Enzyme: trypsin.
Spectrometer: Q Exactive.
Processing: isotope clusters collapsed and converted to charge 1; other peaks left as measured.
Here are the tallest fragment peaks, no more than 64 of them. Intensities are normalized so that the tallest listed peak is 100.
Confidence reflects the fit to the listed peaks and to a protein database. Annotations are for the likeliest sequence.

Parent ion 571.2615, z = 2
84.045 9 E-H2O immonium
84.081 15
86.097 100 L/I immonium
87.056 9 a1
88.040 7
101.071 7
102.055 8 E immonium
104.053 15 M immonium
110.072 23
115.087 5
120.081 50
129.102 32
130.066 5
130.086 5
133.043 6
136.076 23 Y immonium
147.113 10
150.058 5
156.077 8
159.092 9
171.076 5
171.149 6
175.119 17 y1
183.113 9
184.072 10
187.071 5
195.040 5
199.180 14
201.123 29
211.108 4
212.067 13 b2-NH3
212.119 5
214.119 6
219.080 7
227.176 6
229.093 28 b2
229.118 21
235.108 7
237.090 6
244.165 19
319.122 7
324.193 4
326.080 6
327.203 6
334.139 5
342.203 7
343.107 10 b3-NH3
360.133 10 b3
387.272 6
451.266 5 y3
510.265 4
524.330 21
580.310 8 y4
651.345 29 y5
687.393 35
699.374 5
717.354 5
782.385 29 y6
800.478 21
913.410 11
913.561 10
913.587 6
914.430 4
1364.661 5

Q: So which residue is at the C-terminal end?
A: Arginine, R.

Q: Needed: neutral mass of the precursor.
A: Using (m/z − 1.00728) × 2, the mass is 1140.508 Da.

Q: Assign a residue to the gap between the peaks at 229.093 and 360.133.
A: Difference 131.040, in line with methionine (M) (residue mass 131.040).

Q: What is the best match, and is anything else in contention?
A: NNMMAEIYR
Est. probability: 99%

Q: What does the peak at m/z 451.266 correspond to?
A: At m/z 451.266 the ion is y3, which denotes the last 3 residues (IYR), charge 1+.

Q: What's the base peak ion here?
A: Peak m/z 86.097 -> L/I immonium: the immonium ion of leucine or isoleucine.